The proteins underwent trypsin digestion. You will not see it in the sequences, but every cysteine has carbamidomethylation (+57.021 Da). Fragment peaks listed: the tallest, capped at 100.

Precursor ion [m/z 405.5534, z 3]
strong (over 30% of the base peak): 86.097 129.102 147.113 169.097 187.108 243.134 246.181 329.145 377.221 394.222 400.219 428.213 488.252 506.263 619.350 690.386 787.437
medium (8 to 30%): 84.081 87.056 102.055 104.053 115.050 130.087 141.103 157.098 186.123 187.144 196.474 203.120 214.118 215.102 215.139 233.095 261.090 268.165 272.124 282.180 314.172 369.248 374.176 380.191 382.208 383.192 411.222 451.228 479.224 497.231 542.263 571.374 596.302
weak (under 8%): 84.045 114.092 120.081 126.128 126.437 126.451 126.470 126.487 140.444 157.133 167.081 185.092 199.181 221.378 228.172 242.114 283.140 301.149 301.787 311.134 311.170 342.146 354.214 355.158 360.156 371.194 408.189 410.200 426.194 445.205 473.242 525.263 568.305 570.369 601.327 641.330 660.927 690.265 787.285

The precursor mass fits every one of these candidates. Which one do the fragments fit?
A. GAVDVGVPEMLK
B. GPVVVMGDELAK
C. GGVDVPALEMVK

Option C. The number of matched b and y ions is 1 for A, 1 for B and 14 for C.

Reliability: 0.99
What each peak is: 147.113 [y1]; 246.181 [y2]; 377.221 [y3]; 506.263 [y4]; 619.350 [y5]; 690.386 [y6]; 787.437 [y7]; 394.222 [y7++]; 115.050 [b2]; 214.118 [b3]; 329.145 [b4]; 428.213 [b5]; 525.263 [b6]; 596.302 [b7]; 129.102 [y1-H2O]; 130.087 [y1-NH3]; 228.172 [y2-H2O]; 488.252 [y4-H2O]; 311.134 [b4-H2O]; 410.200 [b5-H2O]; 87.056 [a2]; 186.123 [a3]; 301.149 [a4]; 400.219 [a5]; 568.305 [a7]; 141.103 [internal PA-CO]; 157.098 [internal GV]; 169.097 [internal PA]; 187.108 [internal VD-CO]; 215.102 [internal VD]; 215.139 [internal LE-CO]; 233.095 [internal EM-CO]; 243.134 [internal LE]; 261.090 [internal EM]; 268.165 [internal VPA]; 272.124 [internal GVD]; 282.180 [internal PAL]; 314.172 [internal VDV]; 342.146 [internal EMV-H2O]; 360.156 [internal EMV]; 371.194 [internal GVDV]; 374.176 [internal LEM]; 383.192 [internal DVPA]; 411.222 [internal VDVP]; 473.242 [internal LEMV]; 542.263 [internal PALEM]; 641.330 [internal PALEMV]; 84.045 [Imm-E-H2O]; 84.081 [Imm-K-NH3]; 86.097 [Imm-L/I]; 102.055 [Imm-E]; 104.053 [Imm-M]